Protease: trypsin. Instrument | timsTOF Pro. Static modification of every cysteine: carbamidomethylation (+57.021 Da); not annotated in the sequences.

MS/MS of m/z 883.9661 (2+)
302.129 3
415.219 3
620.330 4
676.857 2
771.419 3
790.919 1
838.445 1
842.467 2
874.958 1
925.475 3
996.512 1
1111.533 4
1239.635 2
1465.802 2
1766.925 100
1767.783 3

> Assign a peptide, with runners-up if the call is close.
- SVDILKDASATAIYGSR (0.99)

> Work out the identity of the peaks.
- 302.129: b3+
- 415.219: b4+
- 620.330: y12++
- 676.857: y13++
- 771.419: b7+
- 790.919: y15++
- 838.445: y8+
- 842.467: b8+
- 874.958: precursor-H2O++
- 925.475: y9+
- 996.512: y10+
- 1111.533: y11+
- 1239.635: y12+
- 1465.802: y14+
- 1766.925: precursor+

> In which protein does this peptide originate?
TonB-linked outer membrane protein, SusC/RagA family (SAMN05444388_11739, A0A1M5VFT2), residues 208 to 224.